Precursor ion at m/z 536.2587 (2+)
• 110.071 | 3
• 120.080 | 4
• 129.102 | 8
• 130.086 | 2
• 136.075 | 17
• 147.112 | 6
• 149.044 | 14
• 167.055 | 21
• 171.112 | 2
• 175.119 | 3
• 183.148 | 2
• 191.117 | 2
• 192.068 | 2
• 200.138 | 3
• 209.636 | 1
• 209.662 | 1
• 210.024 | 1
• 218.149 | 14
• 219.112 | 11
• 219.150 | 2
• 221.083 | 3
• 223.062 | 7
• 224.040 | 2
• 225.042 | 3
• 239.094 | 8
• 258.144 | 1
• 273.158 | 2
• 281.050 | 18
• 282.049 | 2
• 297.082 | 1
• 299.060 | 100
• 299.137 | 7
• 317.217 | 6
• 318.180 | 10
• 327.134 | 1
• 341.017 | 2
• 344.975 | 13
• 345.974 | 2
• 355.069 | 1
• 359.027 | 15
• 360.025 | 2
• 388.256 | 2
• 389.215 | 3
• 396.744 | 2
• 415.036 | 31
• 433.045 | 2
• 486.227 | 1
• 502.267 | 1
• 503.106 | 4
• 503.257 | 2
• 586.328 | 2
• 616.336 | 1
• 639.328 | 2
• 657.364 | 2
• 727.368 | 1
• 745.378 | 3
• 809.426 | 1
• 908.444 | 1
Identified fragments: [(147.112, "y(1)"), (389.215, "y(3)"), (503.257, "y(4)"), (616.336, "y(5)"), (745.378, "y(6)"), (908.444, "y(7)"), (327.134, "b(2)"), (129.102, "y(1)-H2O"), (130.086, "y(1)-NH3"), (258.144, "y(2)-NH3"), (486.227, "y(4)-NH3"), (727.368, "y(6)-H2O"), (299.137, "a(2)"), (136.075, "immonium Y")]
Call: YYEINNQK (90%)
PTMs: none | Molecular formula: C48H70N12O16 | Monoisotopic mass: 1070.5033 Da | Precursor error: -0.4 ppm | Matched intensity: 15% | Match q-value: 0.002 | Specificity: one end was not made by the enzyme

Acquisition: enzyme=trypsin. Instrument for these spectra: Q Exactive HF.